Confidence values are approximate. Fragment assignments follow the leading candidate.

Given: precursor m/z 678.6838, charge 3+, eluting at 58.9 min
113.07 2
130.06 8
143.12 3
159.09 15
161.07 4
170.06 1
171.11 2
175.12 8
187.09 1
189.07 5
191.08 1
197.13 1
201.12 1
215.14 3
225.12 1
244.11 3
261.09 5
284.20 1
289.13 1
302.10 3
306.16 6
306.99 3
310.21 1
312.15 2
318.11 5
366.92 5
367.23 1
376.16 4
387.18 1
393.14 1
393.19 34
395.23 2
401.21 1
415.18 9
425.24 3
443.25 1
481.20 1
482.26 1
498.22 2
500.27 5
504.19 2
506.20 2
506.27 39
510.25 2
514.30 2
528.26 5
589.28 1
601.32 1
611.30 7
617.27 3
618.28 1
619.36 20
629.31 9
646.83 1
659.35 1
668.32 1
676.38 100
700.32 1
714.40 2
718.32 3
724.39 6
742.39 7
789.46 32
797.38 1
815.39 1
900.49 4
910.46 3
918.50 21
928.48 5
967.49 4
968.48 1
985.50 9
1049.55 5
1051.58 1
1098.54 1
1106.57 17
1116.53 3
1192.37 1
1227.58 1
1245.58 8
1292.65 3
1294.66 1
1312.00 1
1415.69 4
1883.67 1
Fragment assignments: 175.12 y(1), 306.16 y(2), 393.19 y(3), 506.27 y(4), 619.36 y(5), 676.38 y(6), 789.46 y(7), 395.23 y(7)^2+, 918.50 y(8), 1049.55 y(9), 1106.57 y(10), 1292.65 y(11), 646.83 y(11)^2+, 171.11 b(2), 415.18 b(4), 528.26 b(5), 629.31 b(6), 742.39 b(7), 928.48 b(8), 985.50 b(9), 1116.53 b(10), 1245.58 b(11), 1415.69 b(13), 289.13 y(2)-NH3, 376.16 y(3)-NH3, 659.35 y(6)-NH3, 900.49 y(8)-H2O, 510.25 b(5)-H2O, 611.30 b(6)-H2O, 724.39 b(7)-H2O, 910.46 b(8)-H2O, 967.49 b(9)-H2O, 1098.54 b(10)-H2O, 1227.58 b(11)-H2O, 143.12 a(2), 500.27 a(5), 714.40 a(7), 161.07 int. GM-CO, 189.07 int. GM, 197.13 int. IT-H2O, 201.12 int. LS, 215.14 int. IT, 244.11 int. WG, 261.09 int. ME, 284.20 int. LGL, 302.10 int. GED, 318.11 int. GME, 401.21 int. TLW, 443.25 int. DITL, 504.19 int. WGME, 159.09 immonium W
Peptide call: LGEDITLWGMELGLLSMR (0.99)
Precursor mass error: -1.5 ppm
Matched intensity: 88%
Bond coverage: 15 of 17
Precursor neutral mass: 2033.030 Da
Residues whose order the peaks leave open: L1-G2, E3-D4

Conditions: Sample from Homo sapiens. The proteins were cleaved with trypsin. Ion dissociation was performed by HCD.